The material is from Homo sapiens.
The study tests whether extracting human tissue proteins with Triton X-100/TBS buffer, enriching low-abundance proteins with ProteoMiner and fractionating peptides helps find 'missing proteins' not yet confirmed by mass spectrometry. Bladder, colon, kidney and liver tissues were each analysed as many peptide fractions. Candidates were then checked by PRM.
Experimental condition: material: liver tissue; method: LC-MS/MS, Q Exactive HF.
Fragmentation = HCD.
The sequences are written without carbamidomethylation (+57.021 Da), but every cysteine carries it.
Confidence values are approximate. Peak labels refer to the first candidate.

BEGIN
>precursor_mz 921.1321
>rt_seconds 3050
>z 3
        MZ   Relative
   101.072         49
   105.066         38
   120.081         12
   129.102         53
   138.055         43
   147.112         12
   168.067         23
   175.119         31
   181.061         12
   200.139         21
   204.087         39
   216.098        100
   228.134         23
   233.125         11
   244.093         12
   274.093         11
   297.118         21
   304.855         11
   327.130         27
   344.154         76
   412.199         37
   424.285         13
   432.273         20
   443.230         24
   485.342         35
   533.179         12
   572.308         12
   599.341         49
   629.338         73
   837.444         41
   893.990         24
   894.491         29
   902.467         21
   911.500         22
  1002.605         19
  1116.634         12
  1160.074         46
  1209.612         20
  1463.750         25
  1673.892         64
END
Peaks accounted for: [(147.112, "y1"), (485.342, "y4"), (1002.605, "y8"), (1116.634, "y9"), (1463.750, "y12"), (1673.892, "y14"), (837.444, "y14²⁺"), (893.990, "y15²⁺"), (1160.074, "y20²⁺"), (1209.612, "y21²⁺"), (216.098, "b2"), (344.154, "b3"), (443.230, "b4"), (129.102, "y1-H2O"), (327.130, "b3-NH3"), (200.139, "internal QV-CO"), (228.134, "internal QV"), (244.093, "internal NE"), (101.072, "immonium Q"), (894.491, "y15²⁺ iso1")]
Ranked matches:
- SQQVSSNEDLPISMENPYKEPLKK (prob. 90%)
Modifications: none | Calculated mass: 2760.3640 Da | Precursor error: +3.8 ppm | Bonds covered: 10 of 23 | Species: Homo sapiens | Stretches of unproven order: S1-Q2, S5-D9, P11-I12, S13-E15, P17-E20, P21-K23